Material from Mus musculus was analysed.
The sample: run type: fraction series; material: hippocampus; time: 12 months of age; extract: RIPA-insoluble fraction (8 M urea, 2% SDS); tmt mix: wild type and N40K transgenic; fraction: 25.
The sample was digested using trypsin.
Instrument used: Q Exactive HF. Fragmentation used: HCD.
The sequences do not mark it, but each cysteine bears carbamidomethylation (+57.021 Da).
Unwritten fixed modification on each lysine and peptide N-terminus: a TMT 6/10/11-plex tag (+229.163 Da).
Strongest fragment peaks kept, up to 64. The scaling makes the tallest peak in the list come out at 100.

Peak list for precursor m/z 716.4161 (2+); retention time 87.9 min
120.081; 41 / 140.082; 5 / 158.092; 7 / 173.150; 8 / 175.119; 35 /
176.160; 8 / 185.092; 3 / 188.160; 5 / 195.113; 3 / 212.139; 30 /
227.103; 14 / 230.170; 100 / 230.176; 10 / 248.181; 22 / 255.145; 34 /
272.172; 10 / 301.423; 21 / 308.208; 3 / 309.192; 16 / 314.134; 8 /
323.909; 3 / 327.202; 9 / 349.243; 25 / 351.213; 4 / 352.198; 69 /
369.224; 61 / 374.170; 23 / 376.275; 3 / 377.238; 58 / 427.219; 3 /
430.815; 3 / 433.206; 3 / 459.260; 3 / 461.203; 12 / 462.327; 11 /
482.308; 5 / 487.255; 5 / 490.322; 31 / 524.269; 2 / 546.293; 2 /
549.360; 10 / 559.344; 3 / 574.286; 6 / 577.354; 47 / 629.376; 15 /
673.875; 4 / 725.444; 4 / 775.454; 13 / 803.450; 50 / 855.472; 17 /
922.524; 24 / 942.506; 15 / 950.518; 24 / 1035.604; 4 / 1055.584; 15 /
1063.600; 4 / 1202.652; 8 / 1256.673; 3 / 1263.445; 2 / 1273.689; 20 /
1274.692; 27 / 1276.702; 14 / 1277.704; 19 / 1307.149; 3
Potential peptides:
  FLSPEFIPPR (confidence 99%)
Mods: only the fixed ones
Molecular formula: C67[13C]4H107N14[15N]O16
Precursor error: +3.6 ppm
Explained intensity: 75%
Cleavages seen: 8 of 9
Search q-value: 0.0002
Taxon: Mus musculus
Observed mass: 1430.818 Da
Order taken from the database: P4-E5
Matched peaks:
y1: 175.119
y2: 272.172
y3: 369.224
y4: 482.308
y5: 629.376
y7: 855.472
y8: 942.506
y9: 1055.584
b1: 377.238
b2: 490.322
b3: 577.354
b5: 803.450
b6: 950.518
b7: 1063.600
y1-NH3: 158.092
y2-NH3: 255.145
y3-H2O: 351.213
y3-NH3: 352.198
b3-H2O: 559.344
a1: 349.243
a2: 462.327
a3: 549.360
a5: 775.454
a6: 922.524
a7: 1035.604
internal SP: 185.092
internal PP: 195.113
internal PE: 227.103
internal SPE: 314.134
internal PEF: 374.170
internal LSPE: 427.219
internal SPEF: 461.203
internal PEFI: 487.255
imm(F): 120.081
whole tag: 230.170